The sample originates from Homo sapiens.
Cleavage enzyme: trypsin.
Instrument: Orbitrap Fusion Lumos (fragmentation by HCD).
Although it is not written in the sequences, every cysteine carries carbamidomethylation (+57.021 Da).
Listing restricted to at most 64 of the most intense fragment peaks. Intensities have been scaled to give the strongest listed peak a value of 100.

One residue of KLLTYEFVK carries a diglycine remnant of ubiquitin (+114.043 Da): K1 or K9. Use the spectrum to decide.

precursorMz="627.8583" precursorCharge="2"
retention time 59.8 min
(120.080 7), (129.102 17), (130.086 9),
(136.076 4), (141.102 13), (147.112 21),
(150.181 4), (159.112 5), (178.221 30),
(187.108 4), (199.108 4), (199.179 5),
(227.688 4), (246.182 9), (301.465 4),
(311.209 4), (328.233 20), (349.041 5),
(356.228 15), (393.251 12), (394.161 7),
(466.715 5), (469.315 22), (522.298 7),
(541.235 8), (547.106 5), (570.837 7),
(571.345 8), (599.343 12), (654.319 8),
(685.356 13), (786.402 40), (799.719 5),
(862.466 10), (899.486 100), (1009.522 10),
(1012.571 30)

There is a fit between y6 at 786.402, y7 at 899.486 and y8 at 1012.571 and K1, and none between y6 at 786.402, y7 at 899.486 and y8 at 1012.571 and K9. Answer: K1 (K[+114.0429]LLTYEFVK).

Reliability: 99%
Explained peaks: y1 147.11, y2 246.18, y3 393.25, y4 522.30, y5 685.36, y6 786.40, y7 899.49, y8 1012.57, b2 356.23, b3 469.32, b6 862.47, b7 1009.52, y1-18 129.10, y1-17 130.09, a2 328.23, int(TYE) 394.16, Imm-F 120.08, Imm-Y 136.08